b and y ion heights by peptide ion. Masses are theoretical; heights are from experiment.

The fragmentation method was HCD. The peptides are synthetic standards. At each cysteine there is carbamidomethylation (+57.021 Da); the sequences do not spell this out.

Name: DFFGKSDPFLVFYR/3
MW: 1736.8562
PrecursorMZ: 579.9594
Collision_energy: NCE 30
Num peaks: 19
175.119 100 y1
263.103 20 b2
292.663 40 y4++
338.182 130 y2
349.205 20 y5++
399.177 10 b7++
410.171 20 b3
447.703 110 b8++
471.266 110 y7++
485.251 689 y3
584.319 999 y4
682.320 60 b6
697.403 709 y5
797.346 539 b7
844.472 150 y6
894.399 140 b8
941.524 60 y7
1041.468 430 b9
1154.552 130 b10

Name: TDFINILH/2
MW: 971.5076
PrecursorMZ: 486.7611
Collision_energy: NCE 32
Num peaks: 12
156.077 999 y1
217.082 849 b2
269.161 669 y2
364.150 220 b3
378.724 20 y6++
382.245 140 y3
477.234 10 b4
496.288 689 y4
591.277 10 b5
609.372 380 y5
756.440 360 y6
871.467 100 y7

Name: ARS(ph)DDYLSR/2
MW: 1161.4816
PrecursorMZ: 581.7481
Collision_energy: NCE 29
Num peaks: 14
175.119 400 y1
228.146 230 b2
262.151 170 y2
375.235 150 y3
395.144 110 b3
510.171 230 b4
538.298 999 y4
546.229 100 y8++
625.198 609 b5
653.325 430 y5
768.352 330 y6
788.261 190 b6
901.345 320 b7
935.351 220 y7

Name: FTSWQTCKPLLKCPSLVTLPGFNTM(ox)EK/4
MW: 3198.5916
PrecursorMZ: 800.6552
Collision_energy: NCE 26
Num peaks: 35
147.113 30 y1
249.123 90 b2
336.155 10 b3
423.191 10 y3
470.216 849 y8++
522.235 10 b4
524.238 30 y4
526.758 50 y9++
612.304 20 b15+++
638.281 50 y5
649.999 20 b16+++
650.293 20 b5
683.358 20 y12++
716.704 40 b18+++
751.341 20 b6
785.350 40 y6
825.910 20 b13++
842.371 130 y7
911.372 10 b7
917.953 40 b15++
919.463 10 y16++
939.424 999 y8
974.495 70 b16++
975.488 90 b25+++
976.005 40 y17++
1018.503 10 b26+++
1024.029 50 b17++
1039.467 20 b8
1052.508 40 y9
1074.553 100 b18++
1131.095 30 b19++
1136.519 20 b9
1153.556 50 y10
1249.603 20 b10
1362.688 30 b11

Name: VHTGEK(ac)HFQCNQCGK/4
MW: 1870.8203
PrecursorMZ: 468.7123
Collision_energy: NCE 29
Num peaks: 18
147.113 270 y1
204.134 519 y2
237.135 999 b2
338.182 180 b3
364.165 699 y3
369.517 50 b9+++
395.204 100 b4
416.209 240 b7++
489.743 470 b8++
492.223 240 y4
524.246 40 b5
553.773 809 b9++
606.266 170 y5
633.788 120 b10++
690.809 150 b11++
694.352 110 b6
831.411 100 b7
978.479 50 b8

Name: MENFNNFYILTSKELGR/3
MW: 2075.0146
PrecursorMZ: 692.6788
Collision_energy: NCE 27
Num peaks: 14
175.119 120 y1
232.140 440 y2
261.090 999 b2
345.224 190 y3
375.133 310 b3
474.267 410 y4
522.202 120 b4
636.245 100 b5
720.896 210 y12++
777.917 370 y13++
851.452 360 y14++
908.473 929 y15++
972.994 410 y16++
1440.785 90 y12

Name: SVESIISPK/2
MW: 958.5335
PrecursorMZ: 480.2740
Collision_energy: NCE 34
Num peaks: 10
147.113 300 y1
187.108 549 b2
244.166 509 y2
316.150 50 b3
331.198 589 y3
403.182 30 b4
444.282 200 y4
557.366 100 y5
644.398 410 y6
773.440 999 y7

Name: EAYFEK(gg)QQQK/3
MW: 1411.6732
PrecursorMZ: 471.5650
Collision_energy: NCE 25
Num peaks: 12
147.113 410 y1
201.087 110 b2
275.171 160 y2
387.217 549 y5++
403.230 210 y3
451.738 300 y6++
525.272 999 y7++
531.289 460 y4
606.804 519 y8++
642.323 110 y9++
773.426 140 y5
902.469 140 y6

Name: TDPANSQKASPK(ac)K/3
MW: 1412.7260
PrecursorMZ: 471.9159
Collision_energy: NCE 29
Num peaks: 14
147.113 50 y1
217.082 230 b2
317.218 20 y2
414.271 130 y3
458.267 20 y8++
501.303 60 y4
515.288 120 y9++
550.807 170 y10++
572.340 70 y5
599.333 999 y11++
656.846 40 y12++
700.435 40 y6
915.526 20 y8
1029.569 30 y9

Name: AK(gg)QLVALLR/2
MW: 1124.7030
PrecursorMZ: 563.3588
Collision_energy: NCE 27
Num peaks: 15
175.119 100 y1
288.203 90 y2
314.182 250 b2
401.287 70 y3
442.241 130 b3
472.324 300 y4
527.840 140 y8++
555.325 120 b4
571.393 180 y5
654.393 120 b5
684.477 300 y6
725.430 40 b6
812.535 999 y7
838.515 30 b7
951.599 50 b8

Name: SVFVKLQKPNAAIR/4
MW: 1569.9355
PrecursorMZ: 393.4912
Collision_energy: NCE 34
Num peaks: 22
175.119 304 y1
187.108 195 b2
257.161 43 y7+++
288.203 87 y2
321.190 174 y6++
359.240 130 y3
380.240 239 y10+++
385.238 195 y7++
413.263 65 y11+++
430.277 152 y4
449.267 65 y8++
462.286 87 y12+++
505.809 261 y9++
544.320 152 y5
561.340 87 b5
569.856 478 y10++
619.391 65 y11++
641.373 999 y6
642.377 282 b12++
769.468 217 y7
897.526 130 y8
1010.611 87 y9

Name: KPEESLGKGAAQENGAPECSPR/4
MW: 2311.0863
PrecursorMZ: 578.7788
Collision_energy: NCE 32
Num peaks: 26
226.155 40 b2
272.172 20 y2
359.204 30 y3
373.169 589 y6++
408.687 20 y7++
484.240 20 b4
499.269 30 b10++
499.583 230 b15+++
519.234 190 y4
534.788 80 b11++
571.272 40 b5
598.817 100 b12++
648.277 130 y5
663.338 110 b13++
684.356 70 b6
720.360 20 b14++
741.378 70 b7
745.330 999 y6
748.871 240 b15++
784.389 60 b16++
816.367 20 y7
869.473 20 b8
873.388 40 y8
926.494 10 b9
997.531 10 b10
1068.568 10 b11

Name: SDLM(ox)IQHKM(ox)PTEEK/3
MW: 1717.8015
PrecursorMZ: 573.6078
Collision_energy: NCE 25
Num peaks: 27
147.113 109 y1
203.066 390 b2
276.155 375 y2
302.153 16 y5++
316.150 219 b3
375.671 31 y6++
439.718 109 y7++
463.186 234 b4
506.246 999 y4
508.247 219 y8++
558.762 125 b9++
572.277 203 y9++
576.270 47 b5
603.298 297 y5
628.819 531 y10++
657.813 31 b11++
702.336 890 y11++
704.328 31 b6
722.334 390 b12++
750.334 62 y6
758.879 905 y12++
786.855 203 b13++
816.392 172 y13++
841.387 16 b7
878.429 16 y7
969.482 47 b8
1116.518 16 b9

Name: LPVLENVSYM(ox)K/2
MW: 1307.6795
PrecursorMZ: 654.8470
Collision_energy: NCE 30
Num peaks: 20
147.113 60 y1
211.144 380 b2
294.148 110 y2
310.213 340 b3
423.297 90 b4
457.212 80 y3
500.244 20 y8++
544.244 190 y4
549.779 20 y9++
552.339 50 b5
598.305 999 y10++
643.312 70 y5
666.382 20 b6
757.355 170 y6
765.451 40 b7
852.483 20 b8
886.398 310 y7
999.482 549 y8
1098.550 290 y9
1195.603 100 y10